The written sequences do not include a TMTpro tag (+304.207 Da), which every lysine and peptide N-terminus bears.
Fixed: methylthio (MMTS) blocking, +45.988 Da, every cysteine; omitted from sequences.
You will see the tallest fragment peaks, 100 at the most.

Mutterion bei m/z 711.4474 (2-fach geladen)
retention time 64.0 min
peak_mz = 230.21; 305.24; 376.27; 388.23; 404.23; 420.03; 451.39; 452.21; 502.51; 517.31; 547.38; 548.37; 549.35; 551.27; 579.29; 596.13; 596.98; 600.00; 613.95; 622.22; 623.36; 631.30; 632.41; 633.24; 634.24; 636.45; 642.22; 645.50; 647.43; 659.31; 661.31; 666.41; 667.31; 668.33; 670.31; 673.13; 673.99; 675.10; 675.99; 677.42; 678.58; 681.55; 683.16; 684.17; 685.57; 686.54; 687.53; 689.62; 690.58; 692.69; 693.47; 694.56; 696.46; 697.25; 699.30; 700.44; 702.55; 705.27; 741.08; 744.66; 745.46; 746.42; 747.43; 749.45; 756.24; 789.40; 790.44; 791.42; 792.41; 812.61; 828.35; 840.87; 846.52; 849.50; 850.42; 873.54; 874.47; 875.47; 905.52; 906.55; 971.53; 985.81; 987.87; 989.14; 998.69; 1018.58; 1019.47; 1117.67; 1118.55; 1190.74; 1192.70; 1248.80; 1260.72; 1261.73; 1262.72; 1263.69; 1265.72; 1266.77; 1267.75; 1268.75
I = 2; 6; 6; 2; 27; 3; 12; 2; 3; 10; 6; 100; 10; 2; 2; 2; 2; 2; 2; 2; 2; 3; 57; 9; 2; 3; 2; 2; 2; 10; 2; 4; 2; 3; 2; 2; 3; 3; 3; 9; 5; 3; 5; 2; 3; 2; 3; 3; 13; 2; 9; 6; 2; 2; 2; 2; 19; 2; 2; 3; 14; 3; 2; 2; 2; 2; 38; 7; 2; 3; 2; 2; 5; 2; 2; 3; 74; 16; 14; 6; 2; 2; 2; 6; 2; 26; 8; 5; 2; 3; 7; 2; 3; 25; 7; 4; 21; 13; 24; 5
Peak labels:
y1+ +K	451.39
y2+ +P	548.37
y3+ +E	677.42
y4+ +L	790.44
y5+ +D	905.52
y6+ +L	1018.58
b1+ +V	404.23
b2+ +L	517.31
b3+ +D	632.41
b4+ +L	745.46
b5+ +E	874.47
b6+ +P	971.53
y3-H2O+	659.31
a1+	376.27
a5+	846.52
prec-H2O++	702.55
y1+ iso1	452.21
y2+ iso1	549.35
b3+ iso1	633.24
b4+ iso1	746.42
y4+ iso1	791.42
b5+ iso1	875.47
y5+ iso1	906.55
y6+ iso1	1019.47
Putative IDs:
1. VLDLEPK (very high, 99%)
Modifications: only the fixed ones
Formula: C53[13C]14H114N10[15N]4O18
Calculated mass: 1420.8787 Da
Intensity explained: 62%
Bond coverage: 6 of 6
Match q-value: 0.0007
Order taken from the database: none

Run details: The sample was sourced from Homo sapiens. Experimental condition: strain: neuroblastoma cell line expressing inducible ALK-BirA*; material: cells; extract: streptavidin pull-down of biotinylated proteins. Enzymatic digestion was performed using trypsin. The instrument in this experiment was Orbitrap Fusion Lumos; ions were fragmented by CID. Fragment masses are of low resolution, good to about 0.5 m/z.